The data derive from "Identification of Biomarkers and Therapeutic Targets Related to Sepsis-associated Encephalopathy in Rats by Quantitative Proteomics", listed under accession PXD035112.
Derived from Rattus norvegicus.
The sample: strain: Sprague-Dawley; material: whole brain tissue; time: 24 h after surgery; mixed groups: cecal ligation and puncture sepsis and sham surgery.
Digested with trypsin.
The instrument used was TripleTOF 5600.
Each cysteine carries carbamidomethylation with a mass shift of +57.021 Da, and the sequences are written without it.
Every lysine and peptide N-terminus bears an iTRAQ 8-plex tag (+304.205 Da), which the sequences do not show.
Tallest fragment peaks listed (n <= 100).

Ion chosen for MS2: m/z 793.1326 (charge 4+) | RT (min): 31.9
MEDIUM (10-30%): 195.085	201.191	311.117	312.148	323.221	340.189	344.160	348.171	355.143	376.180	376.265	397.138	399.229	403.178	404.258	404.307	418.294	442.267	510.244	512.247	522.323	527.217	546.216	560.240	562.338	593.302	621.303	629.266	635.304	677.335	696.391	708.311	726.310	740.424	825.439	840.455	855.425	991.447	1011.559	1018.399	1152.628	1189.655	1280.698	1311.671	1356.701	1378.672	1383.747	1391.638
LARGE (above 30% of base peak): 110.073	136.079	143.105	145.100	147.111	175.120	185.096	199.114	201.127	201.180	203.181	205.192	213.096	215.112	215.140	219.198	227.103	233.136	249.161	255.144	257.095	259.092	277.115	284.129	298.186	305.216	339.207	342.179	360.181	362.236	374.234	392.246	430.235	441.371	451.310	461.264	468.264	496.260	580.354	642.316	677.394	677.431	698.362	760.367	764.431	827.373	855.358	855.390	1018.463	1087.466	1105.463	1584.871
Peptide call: SSCSEYSPSIESDPEGFEISPEK (strong)
Chemical formula: C122[13C]14H209N31[15N]2O51S | Monoisotopic mass: 3168.4906 Da | Backbone bonds with an ion: 8 of 22 | Species: Rattus norvegicus | Measured neutral mass: 3168.501 Da
Ion assignments:
  451.310 y1
  580.354 y2
  677.394 y3
  339.207 y3^2
  764.431 y4
  392.246 b1
  855.390 b5
  1018.463 b6
  1105.463 b7
  562.338 y2-H2O
  461.264 b2-H2O
  621.303 b3-H2O
  708.311 b4-H2O
  1087.466 b7-H2O
  827.373 a5